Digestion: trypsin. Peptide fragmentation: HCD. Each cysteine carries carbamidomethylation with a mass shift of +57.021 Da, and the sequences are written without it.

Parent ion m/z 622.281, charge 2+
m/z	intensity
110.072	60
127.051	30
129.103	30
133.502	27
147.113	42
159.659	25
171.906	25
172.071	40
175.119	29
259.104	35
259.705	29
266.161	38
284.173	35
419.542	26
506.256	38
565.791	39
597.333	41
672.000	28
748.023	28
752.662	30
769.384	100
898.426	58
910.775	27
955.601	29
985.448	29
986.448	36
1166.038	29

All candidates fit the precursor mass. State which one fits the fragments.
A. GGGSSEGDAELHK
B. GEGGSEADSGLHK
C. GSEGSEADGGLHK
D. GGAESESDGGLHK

Answer: A (GGGSSEGDAELHK). b and y ions that find a matching peak: 8 for A, 2 for B, 2 for C and 2 for D.

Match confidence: 0.99
Peaks accounted for: 110.072 Imm-H, 129.103 y1-H2O, 147.113 y1, 172.071 b3, 259.104 b4, 266.161 y2-H2O, 284.173 y2, 597.333 y5, 769.384 y7, 898.426 y8, 985.448 y9